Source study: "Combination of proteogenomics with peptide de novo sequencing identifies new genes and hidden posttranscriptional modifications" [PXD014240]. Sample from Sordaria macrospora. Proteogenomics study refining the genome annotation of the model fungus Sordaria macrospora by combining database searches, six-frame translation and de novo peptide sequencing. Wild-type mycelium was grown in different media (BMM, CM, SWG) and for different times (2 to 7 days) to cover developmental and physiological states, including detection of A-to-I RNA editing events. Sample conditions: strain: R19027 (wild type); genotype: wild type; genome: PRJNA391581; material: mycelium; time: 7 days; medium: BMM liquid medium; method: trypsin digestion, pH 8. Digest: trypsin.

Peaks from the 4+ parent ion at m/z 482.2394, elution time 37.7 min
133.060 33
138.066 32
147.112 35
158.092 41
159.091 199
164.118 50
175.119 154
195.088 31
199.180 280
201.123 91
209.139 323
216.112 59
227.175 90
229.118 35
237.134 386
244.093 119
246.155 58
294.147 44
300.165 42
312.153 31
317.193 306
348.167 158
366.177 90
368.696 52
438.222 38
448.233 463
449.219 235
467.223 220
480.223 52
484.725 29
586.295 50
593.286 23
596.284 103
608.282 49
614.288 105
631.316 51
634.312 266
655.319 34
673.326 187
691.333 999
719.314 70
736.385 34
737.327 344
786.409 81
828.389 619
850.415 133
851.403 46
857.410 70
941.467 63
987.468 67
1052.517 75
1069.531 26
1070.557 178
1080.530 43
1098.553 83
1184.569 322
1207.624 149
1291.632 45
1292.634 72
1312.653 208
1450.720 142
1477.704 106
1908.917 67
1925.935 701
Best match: HVETFKDQIHGWMAAR
Conf.: 99%
PTMs: none
Molecular formula: C86H128N26O23S
Mass error: -4.2 ppm
Backbone bonds with an ion: 14 of 15
Protein match: Dienelactone hydrolase domain-containing protein (SMACR_05023, A0A8S9A2Q1)
Neutral mass: 1924.928 Da
Assigned peaks: 175.119 y1 +R | 246.155 y2 +A | 317.193 y3 +A | 448.233 y4 +M | 634.312 y5 +W | 691.333 y6 +G | 828.389 y7 +H | 941.467 y8 +I | 1069.531 y9 +Q | 1184.569 y10 +D | 1312.653 y11 +K | 438.222 y11^3+ | 237.134 b2 +HV | 366.177 b3 +E | 467.223 b4 +T | 614.288 b5 +F | 857.410 b7 +KD | 1098.553 b9 +QI | 1292.634 b11 +HG | 158.092 y1-NH3 | 300.165 y3-NH3 | 1052.517 y9-NH3 | 348.167 b3-H2O | 596.284 b5-H2O | 484.725 b8-NH3^2+ | 209.139 a2 | 586.295 a5 | 1070.557 a9 | 1925.935 precursor | 195.088 internal HG | 201.123 internal VE-CO | 229.118 internal VE | 244.093 internal DQ | 159.091 imm W